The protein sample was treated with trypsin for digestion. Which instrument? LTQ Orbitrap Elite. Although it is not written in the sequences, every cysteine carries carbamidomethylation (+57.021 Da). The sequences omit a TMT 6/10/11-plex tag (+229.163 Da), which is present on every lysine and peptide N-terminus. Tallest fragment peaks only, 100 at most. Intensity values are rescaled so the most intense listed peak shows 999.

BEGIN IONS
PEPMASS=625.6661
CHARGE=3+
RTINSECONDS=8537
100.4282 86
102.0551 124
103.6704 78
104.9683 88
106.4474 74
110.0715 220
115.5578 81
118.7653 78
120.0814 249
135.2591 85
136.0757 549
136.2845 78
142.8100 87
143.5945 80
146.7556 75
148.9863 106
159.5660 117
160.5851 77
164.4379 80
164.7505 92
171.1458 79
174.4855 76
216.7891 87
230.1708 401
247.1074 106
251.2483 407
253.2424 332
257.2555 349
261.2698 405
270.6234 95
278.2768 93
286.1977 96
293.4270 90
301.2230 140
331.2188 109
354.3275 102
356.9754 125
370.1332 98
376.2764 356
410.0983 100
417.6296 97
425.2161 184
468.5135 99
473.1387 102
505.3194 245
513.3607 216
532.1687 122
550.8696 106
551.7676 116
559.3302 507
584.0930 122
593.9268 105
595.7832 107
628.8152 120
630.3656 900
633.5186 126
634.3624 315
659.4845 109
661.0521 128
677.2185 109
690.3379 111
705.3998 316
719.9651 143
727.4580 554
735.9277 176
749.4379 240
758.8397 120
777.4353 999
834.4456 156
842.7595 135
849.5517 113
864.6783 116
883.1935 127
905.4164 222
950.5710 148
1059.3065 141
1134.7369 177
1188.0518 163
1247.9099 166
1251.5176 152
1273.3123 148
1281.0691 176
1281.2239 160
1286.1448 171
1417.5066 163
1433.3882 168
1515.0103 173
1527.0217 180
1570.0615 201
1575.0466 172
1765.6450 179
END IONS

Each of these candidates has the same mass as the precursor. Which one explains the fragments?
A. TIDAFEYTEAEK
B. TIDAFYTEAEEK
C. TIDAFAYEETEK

Answer: B (TIDAFYTEAEEK). Number of matched b and y ions: 7 for A, 9 for B and 6 for C.

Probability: 0.99
Fragment ions: y1 at 376.2764 | y2 at 505.3194 | y3 at 634.3624 | y4 at 705.3998 | y5 at 834.4456 | b1 at 331.2188 | b3 at 559.3302 | b4 at 630.3656 | b5 at 777.4353 | a5 at 749.4379 | Imm-E at 102.0551 | Imm-F at 120.0814 | Imm-Y at 136.0757 | cleaved tag at 230.1708